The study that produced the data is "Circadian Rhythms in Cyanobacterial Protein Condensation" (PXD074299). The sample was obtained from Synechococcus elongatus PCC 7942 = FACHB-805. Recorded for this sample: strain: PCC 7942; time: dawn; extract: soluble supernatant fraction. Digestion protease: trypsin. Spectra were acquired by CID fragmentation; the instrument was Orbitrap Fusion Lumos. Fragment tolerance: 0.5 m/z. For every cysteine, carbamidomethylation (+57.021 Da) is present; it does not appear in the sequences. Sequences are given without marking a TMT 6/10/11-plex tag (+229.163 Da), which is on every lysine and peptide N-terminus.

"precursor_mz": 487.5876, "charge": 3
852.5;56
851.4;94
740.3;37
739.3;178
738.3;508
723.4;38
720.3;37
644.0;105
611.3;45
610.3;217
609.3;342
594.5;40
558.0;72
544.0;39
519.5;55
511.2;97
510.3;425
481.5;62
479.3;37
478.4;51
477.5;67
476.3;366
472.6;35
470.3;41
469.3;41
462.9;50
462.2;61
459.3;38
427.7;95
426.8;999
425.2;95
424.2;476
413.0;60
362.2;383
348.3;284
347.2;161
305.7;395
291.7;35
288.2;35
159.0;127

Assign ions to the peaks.
y3 +GDR at 347.2 | y4 +Y at 510.3 | y5 +V at 609.3 | y6 +E at 738.3 | y7 +L at 851.4 | y8^2 +W at 519.5 | b2 +GH at 424.2 | b4 +WL at 723.4 | b4^2 at 362.2 | b6^2 +EV at 476.3 | b7^2 +Y at 558.0 | b9^2 +GD at 644.0 | y6-H2O at 720.3 | immonium W at 159.0 | b2 isotope at 425.2 | y4 isotope at 511.2 | y6 isotope at 739.3

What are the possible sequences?
GHWLEVYGDR
Reliability: 99%